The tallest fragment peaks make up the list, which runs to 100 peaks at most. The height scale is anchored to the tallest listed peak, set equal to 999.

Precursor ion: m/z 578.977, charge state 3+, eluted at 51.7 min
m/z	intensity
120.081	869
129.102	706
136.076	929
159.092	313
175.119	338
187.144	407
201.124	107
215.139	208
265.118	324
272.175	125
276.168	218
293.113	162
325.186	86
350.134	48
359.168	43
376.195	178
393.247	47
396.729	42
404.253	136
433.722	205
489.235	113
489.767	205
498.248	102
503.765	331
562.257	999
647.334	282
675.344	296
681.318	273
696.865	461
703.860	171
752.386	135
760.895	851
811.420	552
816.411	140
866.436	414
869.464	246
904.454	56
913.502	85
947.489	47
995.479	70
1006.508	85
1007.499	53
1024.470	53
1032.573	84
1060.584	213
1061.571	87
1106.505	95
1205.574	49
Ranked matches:
* LTQVLRDSFIGENSR [firm]
Modified residues: none | Theoretical neutral mass: 1733.9060 Da | Intensity explained: 50% | Cleavages seen: 9 of 14 | Residues the ladder does not order: L5-R6, D7-F9, G11-E12, N13-S14
Marked peaks: 175.119 (y(1) +R), 376.195 (y(3) +NS), 562.257 (y(5) +GE), 675.344 (y(6) +I), 1024.470 (y(9) +DSF), 647.334 (y(11)^2 +LR), 696.865 (y(12)^2 +V), 760.895 (y(13)^2 +Q), 811.420 (y(14)^2 +T), 215.139 (b(2) +LT), 1060.584 (b(9)), 359.168 (y(3)-17), 752.386 (y(13)-17^2), 325.186 (b(3)-18), 187.144 (a(2)), 350.134 (DSF internal), 120.081 (imm(F))
Likely interfering peptide: WLLRGQDHVVSDFSEHGSLK (4+), giving 404.253 (y(4)), 869.464 (b(7)), 904.454 (y(8)), 1106.505 (y(10)), 1205.574 (y(11))

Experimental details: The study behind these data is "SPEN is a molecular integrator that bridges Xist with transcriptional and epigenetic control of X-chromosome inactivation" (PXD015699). The sample analysed here came from Mus musculus. Recorded for this sample: material: nuclear extract; extract: GFP-trap immunoprecipitate. Digestion: trypsin. Instrument: Q Exactive HF-X; fragmentation: HCD.